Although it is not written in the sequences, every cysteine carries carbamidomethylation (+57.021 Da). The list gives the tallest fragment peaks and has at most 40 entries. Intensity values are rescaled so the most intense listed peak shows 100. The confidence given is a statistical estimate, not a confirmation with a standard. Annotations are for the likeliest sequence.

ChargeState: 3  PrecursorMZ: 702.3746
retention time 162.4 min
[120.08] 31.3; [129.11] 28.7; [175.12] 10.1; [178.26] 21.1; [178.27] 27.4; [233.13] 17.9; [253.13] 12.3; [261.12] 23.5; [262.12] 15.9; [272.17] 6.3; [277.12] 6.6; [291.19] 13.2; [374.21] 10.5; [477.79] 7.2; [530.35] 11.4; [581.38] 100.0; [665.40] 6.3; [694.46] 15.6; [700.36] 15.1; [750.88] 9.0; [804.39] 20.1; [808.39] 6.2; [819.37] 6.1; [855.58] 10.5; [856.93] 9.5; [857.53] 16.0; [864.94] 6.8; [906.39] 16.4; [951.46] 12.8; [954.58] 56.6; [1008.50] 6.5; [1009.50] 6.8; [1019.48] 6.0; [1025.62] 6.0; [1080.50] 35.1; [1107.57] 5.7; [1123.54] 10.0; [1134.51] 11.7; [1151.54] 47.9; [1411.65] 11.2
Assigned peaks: 120.08: immonium F, 175.12: y1, 233.13: PY-CO internal, 261.12: PY internal, 272.17: y2, 277.12: b2, 291.19: y5++, 374.21: PYL internal, 477.79: y8++, 581.38: y5, 694.46: y6, 804.39: b6, 857.53: y7, 951.46: b7, 954.58: y8, 1025.62: y9, 1080.50: b8, 1123.54: a9, 1134.51: b9-NH3, 1151.54: b9, 1411.65: b11
Assignment: FEREELFEAPYLPIVPR (confidence 99%)
Calculated monoisotopic mass: 2104.0993 Da
Error: +1.3 ppm
Backbone bonds with an ion: 10 of 16
Taxon: Rhizobium etli
Measured neutral mass: 2104.102 Da
Order not fixed by the main ion series: F1-E2, R3-L6, P13-V15

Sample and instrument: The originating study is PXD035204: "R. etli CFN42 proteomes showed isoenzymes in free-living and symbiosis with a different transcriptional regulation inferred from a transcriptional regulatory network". organism=Rhizobium etli CFN 42. Digestion enzyme: trypsin. MS/MS on LTQ, fragmentation by HCD.